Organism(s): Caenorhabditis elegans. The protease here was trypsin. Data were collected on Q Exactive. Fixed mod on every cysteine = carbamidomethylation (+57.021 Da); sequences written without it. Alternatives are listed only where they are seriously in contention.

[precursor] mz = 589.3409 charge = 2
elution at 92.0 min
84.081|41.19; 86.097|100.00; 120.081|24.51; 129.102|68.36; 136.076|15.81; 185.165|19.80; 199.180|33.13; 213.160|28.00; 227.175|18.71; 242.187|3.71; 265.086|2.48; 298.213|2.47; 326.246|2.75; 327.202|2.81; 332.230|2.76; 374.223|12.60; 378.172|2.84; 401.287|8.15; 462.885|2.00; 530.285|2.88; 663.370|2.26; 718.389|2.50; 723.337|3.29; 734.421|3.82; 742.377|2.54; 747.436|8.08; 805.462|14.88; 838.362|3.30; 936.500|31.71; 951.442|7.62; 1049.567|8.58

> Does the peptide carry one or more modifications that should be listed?
No, none.

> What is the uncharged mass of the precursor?
1176.667 Da, calculated as (m/z − 1.00728) × 2.

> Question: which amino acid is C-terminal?
R = arginine.

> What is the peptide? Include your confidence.
KIMAAFDIIR
Conf.: very high, 99%

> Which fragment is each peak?
84.081 is imm(K-NH3), 86.097 is imm(L/I), 120.081 is imm(F), 199.180 is II-CO internal, 227.175 is II internal, 242.187 is b2, 401.287 is y3, 663.370 is y5, 734.421 is y6, 805.462 is y7, 936.500 is y8, 1049.567 is y9

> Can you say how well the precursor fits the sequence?
The expected m/z is 589.3417, making the error -1.4 ppm.

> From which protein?
Eukaryotic translation initiation factor 3 subunit B (eif-3.B, Q9XWI6), residues 659 to 668.

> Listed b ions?
b2.

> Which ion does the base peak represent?
The peak at m/z 86.097 belongs to imm(L/I), i.e. the immonium ion of leucine or isoleucine.